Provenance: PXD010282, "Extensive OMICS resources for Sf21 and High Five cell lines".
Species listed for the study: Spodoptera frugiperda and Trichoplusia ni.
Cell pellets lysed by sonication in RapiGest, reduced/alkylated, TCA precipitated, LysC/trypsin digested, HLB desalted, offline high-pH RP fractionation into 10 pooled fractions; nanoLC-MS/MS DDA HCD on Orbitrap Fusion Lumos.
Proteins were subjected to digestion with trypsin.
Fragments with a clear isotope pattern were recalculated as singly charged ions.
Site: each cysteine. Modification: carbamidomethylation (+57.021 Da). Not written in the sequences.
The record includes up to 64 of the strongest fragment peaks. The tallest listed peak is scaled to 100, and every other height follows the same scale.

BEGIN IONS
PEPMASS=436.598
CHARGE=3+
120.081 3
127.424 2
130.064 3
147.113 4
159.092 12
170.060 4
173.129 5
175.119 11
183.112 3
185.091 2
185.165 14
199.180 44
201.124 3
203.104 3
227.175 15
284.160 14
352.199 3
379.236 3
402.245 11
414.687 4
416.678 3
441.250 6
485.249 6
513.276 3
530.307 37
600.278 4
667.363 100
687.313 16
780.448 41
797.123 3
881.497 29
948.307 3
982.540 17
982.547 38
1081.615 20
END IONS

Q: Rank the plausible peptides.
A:
#1 LLVTTLHQNLR, 99%

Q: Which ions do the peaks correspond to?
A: y1 at 175.119 | y3 at 402.245 | y4 at 530.307 | y5 at 667.363 | y6 at 780.448 | y7 at 881.497 | y7++ at 441.250 | y8 at 982.540 | y9 at 1081.615 | b2 at 227.175 | y4-NH3 at 513.276 | a2 at 199.180 | VT-CO internal at 173.129 | VT-H2O internal at 183.112 | TT-H2O internal at 185.091 | VT internal at 201.124 | TT internal at 203.104 | TLH internal at 352.199

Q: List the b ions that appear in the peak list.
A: b2.